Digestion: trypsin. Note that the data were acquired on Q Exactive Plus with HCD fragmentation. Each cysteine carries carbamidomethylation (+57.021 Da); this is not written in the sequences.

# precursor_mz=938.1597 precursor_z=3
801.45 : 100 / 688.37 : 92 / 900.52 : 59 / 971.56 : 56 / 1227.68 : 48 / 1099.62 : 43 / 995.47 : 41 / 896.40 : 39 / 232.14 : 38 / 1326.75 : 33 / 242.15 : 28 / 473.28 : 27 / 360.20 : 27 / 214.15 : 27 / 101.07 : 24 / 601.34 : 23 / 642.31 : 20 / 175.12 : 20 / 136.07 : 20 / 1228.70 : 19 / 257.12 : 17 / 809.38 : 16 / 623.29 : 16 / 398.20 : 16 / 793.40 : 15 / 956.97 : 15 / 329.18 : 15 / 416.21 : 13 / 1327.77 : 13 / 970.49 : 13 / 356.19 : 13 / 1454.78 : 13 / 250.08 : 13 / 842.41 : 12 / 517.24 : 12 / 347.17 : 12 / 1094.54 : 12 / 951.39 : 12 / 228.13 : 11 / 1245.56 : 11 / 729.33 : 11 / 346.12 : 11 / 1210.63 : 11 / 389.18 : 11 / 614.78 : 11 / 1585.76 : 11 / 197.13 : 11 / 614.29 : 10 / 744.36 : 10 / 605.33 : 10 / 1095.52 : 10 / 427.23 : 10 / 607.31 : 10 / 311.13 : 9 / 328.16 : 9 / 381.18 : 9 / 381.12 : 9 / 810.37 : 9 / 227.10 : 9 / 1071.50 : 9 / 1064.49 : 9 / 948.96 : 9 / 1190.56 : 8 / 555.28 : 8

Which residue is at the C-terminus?
R, that is, arginine.

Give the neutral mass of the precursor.
The value is 2811.457 Da, the product of (m/z − 1.00728) and 3.

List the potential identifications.
QISSPESLQQM[+15.9949]LQVQQAVLSQLQGR
Estimated probability: 98%

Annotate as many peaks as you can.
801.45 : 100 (y7) / 688.37 : 92 (y6) / 900.52 : 59 (y8) / 971.56 : 56 (y9) / 1227.68 : 48 (y11) / 1099.62 : 43 (y10) / 995.47 : 41 (?) / 896.40 : 39 (?) / 232.14 : 38 (y2) / 1326.75 : 33 (y12) / 242.15 : 28 (b2) / 473.28 : 27 (y4) / 360.20 : 27 (y3) / 214.15 : 27 (a2) / 101.07 : 24 (a1) / 601.34 : 23 (y5) / 642.31 : 20 (b6) / 175.12 : 20 (y1) / 136.07 : 20 (?) / 1228.70 : 19 (?) / 257.12 : 17 (internal QQ) / 809.38 : 16 (?) / 623.29 : 16 (?) / 398.20 : 16 (b4-H2O) / 793.40 : 15 (?) / 956.97 : 15 (?) / 329.18 : 15 (b3) / 416.21 : 13 (b4) / 1327.77 : 13 (?) / 970.49 : 13 (b9) / 356.19 : 13 (internal QVQ) / 1454.78 : 13 (?) / 250.08 : 13 (?) / 842.41 : 12 (b8) / 517.24 : 12 (?) / 347.17 : 12 (?) / 1094.54 : 12 (?) / 951.39 : 12 (?) / 228.13 : 11 (internal QV) / 1245.56 : 11 (b11) / 729.33 : 11 (b7) / 346.12 : 11 (?) / 1210.63 : 11 (?) / 389.18 : 11 (internal QM[+15.9949]L) / 614.78 : 11 (?) / 1585.76 : 11 (b14) / 197.13 : 11 (?) / 614.29 : 10 (?) / 744.36 : 10 (?) / 605.33 : 10 (y11-H2O++) / 1095.52 : 10 (?) / 427.23 : 10 (internal VQQA) / 607.31 : 10 (?) / 311.13 : 9 (?) / 328.16 : 9 (internal QQA) / 381.18 : 9 (?) / 381.12 : 9 (?) / 810.37 : 9 (?) / 227.10 : 9 (internal PE) / 1071.50 : 9 (?) / 1064.49 : 9 (?) / 948.96 : 9 (?) / 1190.56 : 8 (?) / 555.28 : 8 (internal PESLQ)

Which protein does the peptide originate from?
Uncharacterized protein (AXG93_638s1360, A0A176W543), residues 496 to 520; it is shared, with other genes numbering 1.

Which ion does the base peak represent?
m/z 801.45, ion y7, the last 7 residues (LSQLQGR), charge 1+.